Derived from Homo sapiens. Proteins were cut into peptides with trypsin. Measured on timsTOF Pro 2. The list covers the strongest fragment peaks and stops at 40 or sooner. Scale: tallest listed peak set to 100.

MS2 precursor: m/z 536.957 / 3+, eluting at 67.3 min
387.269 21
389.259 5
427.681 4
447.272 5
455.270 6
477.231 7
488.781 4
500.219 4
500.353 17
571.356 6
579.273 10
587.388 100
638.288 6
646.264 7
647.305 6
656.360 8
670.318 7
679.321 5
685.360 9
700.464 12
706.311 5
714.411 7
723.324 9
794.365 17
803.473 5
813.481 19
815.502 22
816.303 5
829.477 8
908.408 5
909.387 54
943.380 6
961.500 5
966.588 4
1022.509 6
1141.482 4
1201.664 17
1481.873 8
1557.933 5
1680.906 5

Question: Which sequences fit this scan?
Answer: {"KTEGYSGADISIIVR": "99%"}

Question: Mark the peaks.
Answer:
| m/z | ion |
|---|---|
| 387.269 | y3 |
| 500.353 | y4 |
| 579.273 | b5 |
| 587.388 | y5 |
| 700.464 | y6 |
| 706.311 | b7-NH3 |
| 723.324 | b7 |
| 794.365 | b8 |
| 815.502 | y7 |
| 909.387 | b9 |

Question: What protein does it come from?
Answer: Vacuolar protein sorting-associated protein 4A (VPS4A, Q9UN37), residues 325 to 339.

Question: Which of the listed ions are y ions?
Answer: y3, y4, y5, y6 and y7.

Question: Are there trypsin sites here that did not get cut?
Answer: Cleavage did not occur after K1; the total is 1.